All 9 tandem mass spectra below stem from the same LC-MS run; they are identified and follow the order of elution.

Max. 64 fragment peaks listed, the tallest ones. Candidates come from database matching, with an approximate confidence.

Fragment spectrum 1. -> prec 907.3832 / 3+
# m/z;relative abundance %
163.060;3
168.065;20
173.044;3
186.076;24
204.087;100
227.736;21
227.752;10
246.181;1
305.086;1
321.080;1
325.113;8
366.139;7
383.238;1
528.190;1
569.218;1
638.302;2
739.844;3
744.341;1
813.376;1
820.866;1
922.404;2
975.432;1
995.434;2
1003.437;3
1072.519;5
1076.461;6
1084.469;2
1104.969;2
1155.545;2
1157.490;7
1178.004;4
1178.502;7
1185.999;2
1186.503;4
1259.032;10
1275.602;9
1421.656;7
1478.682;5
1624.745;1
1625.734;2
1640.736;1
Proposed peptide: TLN(HexNAc5Hex3Fuc1)C(cam)SGGHVK (90%)
Theoretical neutral mass: 2719.1264 Da | Share of listed intensity explained: 65% | Cleavages seen: 3 of 9 | Neutral mass: 2719.128 Da
Ions assigned: 246.181 = y(2) +VK, 383.238 = y(3) +H, 744.341 = y(7), 168.065 = HexNAc-2H2O oxonium, 186.076 = HexNAc-H2O oxonium, 204.087 = HexNAc oxonium, 366.139 = HexHexNAc oxonium, 528.190 = Hex2HexNAc oxonium, 638.302 = Y1^2, 739.844 = Y2^2, 820.866 = Y3^2, 1072.519 = Y0, 1275.602 = Y1, 1421.656 = Y1+Fuc, 1478.682 = Y2, 1624.745 = Y2+Fuc, 1640.736 = Y3

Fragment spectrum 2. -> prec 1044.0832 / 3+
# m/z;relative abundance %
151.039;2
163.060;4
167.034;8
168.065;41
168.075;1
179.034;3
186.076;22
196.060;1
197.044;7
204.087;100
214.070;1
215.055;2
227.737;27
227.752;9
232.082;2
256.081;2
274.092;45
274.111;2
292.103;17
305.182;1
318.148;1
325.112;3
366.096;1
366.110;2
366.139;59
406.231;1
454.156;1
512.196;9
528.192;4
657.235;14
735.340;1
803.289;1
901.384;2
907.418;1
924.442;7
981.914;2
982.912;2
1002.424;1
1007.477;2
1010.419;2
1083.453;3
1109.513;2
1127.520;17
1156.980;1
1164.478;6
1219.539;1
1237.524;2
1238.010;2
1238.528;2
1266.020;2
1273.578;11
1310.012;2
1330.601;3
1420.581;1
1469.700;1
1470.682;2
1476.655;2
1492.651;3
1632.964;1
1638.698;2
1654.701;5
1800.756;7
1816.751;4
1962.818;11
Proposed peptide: EQNFTSAK plus an N-glycan near 2206 Da; its composition is open (90%)
Neutral mass: 3129.228 Da
Ions assigned: 305.182 = y(3) +SAK, 406.231 = y(4) +T, 168.065 = HexNAc-2H2O oxonium, 186.076 = HexNAc-H2O oxonium, 204.087 = HexNAc oxonium, 274.092 = NeuAc-H2O oxonium, 292.103 = NeuAc oxonium, 366.139 = HexHexNAc oxonium, 512.196 = HexHexNAcFuc oxonium, 528.192 = Hex2HexNAc oxonium, 657.235 = HexHexNAcNeuAc oxonium, 924.442 = Y0, 1127.520 = Y1, 1273.578 = Y1+Fuc, 1330.601 = Y2, 1476.655 = Y2+Fuc, 1492.651 = Y3, 1654.701 = Y4, 1816.751 = Y5

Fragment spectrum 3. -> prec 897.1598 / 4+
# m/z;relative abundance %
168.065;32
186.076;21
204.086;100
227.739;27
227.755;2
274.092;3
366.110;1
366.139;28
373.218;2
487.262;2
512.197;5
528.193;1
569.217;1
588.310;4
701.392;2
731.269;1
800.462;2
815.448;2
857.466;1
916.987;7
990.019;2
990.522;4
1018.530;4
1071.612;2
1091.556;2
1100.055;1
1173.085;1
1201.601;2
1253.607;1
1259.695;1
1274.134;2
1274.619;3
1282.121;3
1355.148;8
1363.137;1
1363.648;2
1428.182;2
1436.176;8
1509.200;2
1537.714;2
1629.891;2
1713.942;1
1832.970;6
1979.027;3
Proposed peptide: GKANSTGTLVITNPTR, glycosylated (about 1956 Da of glycan, composition uncertain) (90%)
Neutral mass: 3584.610 Da
Ions assigned: 373.218 = y(3) +PTR, 487.262 = y(4) +N, 588.310 = y(5) +T, 701.392 = y(6) +I, 800.462 = y(7) +V, 1071.612 = y(10) +GTL, 1259.695 = y(12) +ST, 168.065 = HexNAc-2H2O oxonium, 186.076 = HexNAc-H2O oxonium, 204.086 = HexNAc oxonium, 366.139 = HexHexNAc oxonium, 512.197 = HexHexNAcFuc oxonium, 528.193 = Hex2HexNAc oxonium, 815.448 = Y0^2, 916.987 = Y1^2, 990.019 = Y1+Fuc^2, 1018.530 = Y2^2, 1091.556 = Y2+Fuc^2, 1629.891 = Y0, 1832.970 = Y1, 1979.027 = Y1+Fuc, 990.522 = Y1+Fuc^2 iso1

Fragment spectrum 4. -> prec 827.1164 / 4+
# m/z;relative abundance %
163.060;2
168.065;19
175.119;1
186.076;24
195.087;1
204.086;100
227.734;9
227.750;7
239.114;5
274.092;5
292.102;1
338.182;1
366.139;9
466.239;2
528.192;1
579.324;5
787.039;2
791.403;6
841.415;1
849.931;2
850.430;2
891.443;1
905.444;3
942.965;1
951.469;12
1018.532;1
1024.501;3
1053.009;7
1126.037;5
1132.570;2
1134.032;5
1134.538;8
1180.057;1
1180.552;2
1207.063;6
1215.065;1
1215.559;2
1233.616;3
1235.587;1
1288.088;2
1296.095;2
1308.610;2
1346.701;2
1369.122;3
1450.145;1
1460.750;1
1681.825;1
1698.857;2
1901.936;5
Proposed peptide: THNLTNLNPDLQYR with an N-glycan of about 1607 Da, composition not settled (90%)
Neutral mass: 3304.436 Da
Ions assigned: 175.119 = y(1) +R, 338.182 = y(2) +Y, 579.324 = y(4) +LQ, 791.403 = y(6) +PD, 905.444 = y(7) +N, 1018.532 = y(8) +L, 1132.570 = y(9) +N, 1346.701 = y(11) +LT, 1460.750 = y(12) +N, 239.114 = b(2) +TH, 466.239 = b(4) +NL, 1233.616 = b(11), 168.065 = HexNAc-2H2O oxonium, 186.076 = HexNAc-H2O oxonium, 204.086 = HexNAc oxonium, 366.139 = HexHexNAc oxonium, 528.192 = Hex2HexNAc oxonium, 849.931 = Y0^2, 951.469 = Y1^2, 1024.501 = Y1+Fuc^2, 1053.009 = Y2^2, 1126.037 = Y2+Fuc^2, 1134.032 = Y3^2, 1215.065 = Y4^2, 1296.095 = Y5^2, 1698.857 = Y0, 1901.936 = Y1, 850.430 = Y0^2 iso1, 1134.538 = Y3^2 iso1, 1215.559 = Y4^2 iso1

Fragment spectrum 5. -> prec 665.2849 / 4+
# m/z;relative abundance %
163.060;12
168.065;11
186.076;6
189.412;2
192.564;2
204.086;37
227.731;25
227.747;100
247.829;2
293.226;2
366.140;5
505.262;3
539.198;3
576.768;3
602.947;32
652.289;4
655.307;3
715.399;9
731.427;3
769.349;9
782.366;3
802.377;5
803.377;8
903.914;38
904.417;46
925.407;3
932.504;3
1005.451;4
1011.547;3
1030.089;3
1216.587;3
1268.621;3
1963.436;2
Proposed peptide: GPC(cam)SHLC(cam)LINYN(HexNAc2Hex4)R (90%)
Theoretical neutral mass: 2657.1096 Da | Share of listed intensity explained: 50% | Cleavages seen: 4 of 12 | Neutral mass: 2657.110 Da
Ions assigned: 539.198 = b(5), 652.289 = b(6) +L, 925.407 = b(8) +C(cam)L, 576.768 = b(10)^2 +IN, 168.065 = HexNAc-2H2O oxonium, 186.076 = HexNAc-H2O oxonium, 204.086 = HexNAc oxonium, 366.140 = HexHexNAc oxonium, 602.947 = Y1^3, 802.377 = Y0^2, 903.914 = Y1^2, 1005.451 = Y2^2, 904.417 = Y1^2 iso1

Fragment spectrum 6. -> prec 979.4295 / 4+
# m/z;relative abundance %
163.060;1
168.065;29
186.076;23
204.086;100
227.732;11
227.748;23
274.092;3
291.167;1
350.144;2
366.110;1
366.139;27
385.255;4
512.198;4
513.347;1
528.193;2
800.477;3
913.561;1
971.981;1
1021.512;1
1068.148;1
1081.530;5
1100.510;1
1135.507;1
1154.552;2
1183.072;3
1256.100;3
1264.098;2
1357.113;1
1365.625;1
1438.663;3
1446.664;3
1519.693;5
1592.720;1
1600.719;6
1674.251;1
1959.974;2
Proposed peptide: GEGNETNNMVITWKPLR plus an N-glycan near 1956 Da; its composition is open (90%)
Neutral mass: 3913.689 Da
Ions assigned: 385.255 = y(3) +PLR, 513.347 = y(4) +K, 800.477 = y(6) +TW, 913.561 = y(7) +I, 168.065 = HexNAc-2H2O oxonium, 186.076 = HexNAc-H2O oxonium, 204.086 = HexNAc oxonium, 366.139 = HexHexNAc oxonium, 512.198 = HexHexNAcFuc oxonium, 528.193 = Hex2HexNAc oxonium, 1081.530 = Y1^2, 1154.552 = Y1+Fuc^2, 1183.072 = Y2^2, 1256.100 = Y2+Fuc^2, 1264.098 = Y3^2

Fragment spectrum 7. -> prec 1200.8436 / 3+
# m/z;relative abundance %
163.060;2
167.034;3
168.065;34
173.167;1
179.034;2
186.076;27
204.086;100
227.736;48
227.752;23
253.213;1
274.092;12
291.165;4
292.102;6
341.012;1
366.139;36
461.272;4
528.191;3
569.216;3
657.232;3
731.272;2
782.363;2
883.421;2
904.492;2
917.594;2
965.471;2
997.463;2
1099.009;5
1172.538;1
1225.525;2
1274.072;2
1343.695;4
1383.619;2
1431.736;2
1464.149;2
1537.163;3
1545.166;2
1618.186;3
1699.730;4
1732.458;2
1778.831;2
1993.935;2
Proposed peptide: TNSTC(cam)SPNLDAC(cam)LVAVSGK with an N-glycan of about 1607 Da, composition not settled (90%)
Neutral mass: 3599.509 Da
Ions assigned: 291.165 = y(3) +SGK, 461.272 = y(5) +AV, 904.492 = y(9), 1343.695 = y(13), 1778.831 = y(17), 731.272 = b(7)-NH3, 168.065 = HexNAc-2H2O oxonium, 186.076 = HexNAc-H2O oxonium, 204.086 = HexNAc oxonium, 366.139 = HexHexNAc oxonium, 528.191 = Hex2HexNAc oxonium, 997.463 = Y0^2, 1099.009 = Y1^2, 1993.935 = Y0

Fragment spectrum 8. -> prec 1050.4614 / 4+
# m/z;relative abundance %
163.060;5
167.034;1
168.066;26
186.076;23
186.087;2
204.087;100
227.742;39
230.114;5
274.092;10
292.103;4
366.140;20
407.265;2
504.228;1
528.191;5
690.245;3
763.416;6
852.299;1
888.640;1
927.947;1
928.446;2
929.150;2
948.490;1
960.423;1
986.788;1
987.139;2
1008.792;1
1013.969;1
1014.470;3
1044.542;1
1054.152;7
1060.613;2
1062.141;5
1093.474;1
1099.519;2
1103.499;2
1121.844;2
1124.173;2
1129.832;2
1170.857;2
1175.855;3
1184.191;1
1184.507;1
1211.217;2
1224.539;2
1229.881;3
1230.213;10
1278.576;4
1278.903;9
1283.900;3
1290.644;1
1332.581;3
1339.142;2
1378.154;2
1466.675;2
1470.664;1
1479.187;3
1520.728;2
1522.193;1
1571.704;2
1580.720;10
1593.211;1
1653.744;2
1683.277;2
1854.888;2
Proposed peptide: TQLGNC(cam)SGIGDPTHYGYSTGQPC(cam)VFIK plus an N-glycan near 1241 Da; its composition is open (90%)
Neutral mass: 4197.816 Da
Ions assigned: 407.265 = y(3) +FIK, 763.416 = y(6) +PC(cam)V, 948.490 = y(8) +GQ, 1854.888 = y(16), 927.947 = y(16)^2, 1013.969 = y(18)^2 +GD, 230.114 = b(2) +TQ, 168.066 = HexNAc-2H2O oxonium, 186.076 = HexNAc-H2O oxonium, 204.087 = HexNAc oxonium, 366.140 = HexHexNAc oxonium, 528.191 = Hex2HexNAc oxonium, 1054.152 = Y1^3, 1121.844 = Y2^3, 1175.855 = Y3^3, 1229.881 = Y4^3, 1283.900 = Y5^3, 1479.187 = Y0^2, 1580.720 = Y1^2, 1653.744 = Y1+Fuc^2, 186.087 = internal-GQ, 504.228 = internal-PC(cam)VF, 928.446 = y(16)^2 iso1, 1014.470 = y(18)^2 iso1, 1230.213 = Y4^3 iso1

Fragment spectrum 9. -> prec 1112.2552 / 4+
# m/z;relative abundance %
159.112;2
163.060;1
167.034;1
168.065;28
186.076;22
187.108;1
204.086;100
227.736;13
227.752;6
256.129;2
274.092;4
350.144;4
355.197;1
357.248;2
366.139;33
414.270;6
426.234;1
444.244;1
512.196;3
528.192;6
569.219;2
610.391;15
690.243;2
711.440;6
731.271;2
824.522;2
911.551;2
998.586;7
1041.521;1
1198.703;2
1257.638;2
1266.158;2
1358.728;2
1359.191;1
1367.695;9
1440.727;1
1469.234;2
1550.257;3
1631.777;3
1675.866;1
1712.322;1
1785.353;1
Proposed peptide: SVSVAAGDSATLNC(cam)TVSSLTPVGPIK plus an N-glycan near 1915 Da; its composition is open (90%)
Neutral mass: 4444.992 Da
Ions assigned: 357.248 = y(3) +PIK, 414.270 = y(4) +G, 610.391 = y(6) +PV, 711.440 = y(7) +T, 824.522 = y(8) +L, 911.551 = y(9) +S, 998.586 = y(10) +S, 1198.703 = y(12) +TV, 1358.728 = y(13) +C(cam), 187.108 = b(2) +SV, 444.244 = b(5) +SVA, 256.129 = b(3)-H2O, 355.197 = b(4)-H2O, 426.234 = b(5)-H2O, 1041.521 = b(12)-H2O, 159.112 = a(2), 168.065 = HexNAc-2H2O oxonium, 186.076 = HexNAc-H2O oxonium, 204.086 = HexNAc oxonium, 366.139 = HexHexNAc oxonium, 512.196 = HexHexNAcFuc oxonium, 528.192 = Hex2HexNAc oxonium, 1266.158 = Y0^2, 1367.695 = Y1^2, 1440.727 = Y1+Fuc^2, 1469.234 = Y2^2, 1550.257 = Y3^2, 1712.322 = Y5^2

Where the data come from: The protease here was trypsin. The experiment used HCD for fragmentation.